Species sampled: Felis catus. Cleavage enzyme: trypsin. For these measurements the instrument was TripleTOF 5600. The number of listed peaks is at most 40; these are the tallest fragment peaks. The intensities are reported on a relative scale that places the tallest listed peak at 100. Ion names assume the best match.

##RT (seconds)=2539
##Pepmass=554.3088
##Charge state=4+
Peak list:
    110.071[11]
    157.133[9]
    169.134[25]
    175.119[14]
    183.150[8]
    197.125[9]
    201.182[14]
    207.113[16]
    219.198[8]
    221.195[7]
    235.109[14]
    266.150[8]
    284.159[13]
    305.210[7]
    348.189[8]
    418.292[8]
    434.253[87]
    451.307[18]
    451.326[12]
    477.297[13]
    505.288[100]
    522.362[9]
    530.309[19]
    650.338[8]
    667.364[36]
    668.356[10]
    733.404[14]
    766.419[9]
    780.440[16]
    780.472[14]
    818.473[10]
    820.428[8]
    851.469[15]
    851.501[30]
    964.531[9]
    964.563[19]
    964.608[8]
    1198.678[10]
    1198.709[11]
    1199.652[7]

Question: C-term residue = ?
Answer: R, arginine.

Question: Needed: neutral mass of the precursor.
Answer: M = (m/z − 1.00728) × 4 = 2213.206 Da.

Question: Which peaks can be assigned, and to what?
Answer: immonium H 110.07, y1 175.12, SPV-H2O internal 266.15, SPV internal 284.16, cleaved tag 305.21, SFL internal 348.19, b1 434.25, a2 477.30, b2 505.29, y4 530.31, y5-NH3 650.34, y5 667.36, b4 733.40, y6 780.44, b5 820.43, y7 851.47, y8 964.56, y10 1198.68

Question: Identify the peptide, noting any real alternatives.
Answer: [+304.2054]-EAIDSPVSFLALHNQIR
Probability correct: 99%

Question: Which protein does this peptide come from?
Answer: Upf1 domain-containing protein (UPF1, A0ABI8AFG5), residues 562 to 578.

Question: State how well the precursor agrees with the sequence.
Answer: With a calculated m/z of 554.3101, the error comes to -2.3 ppm.

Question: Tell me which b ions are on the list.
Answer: b1, b2, b4 and b5.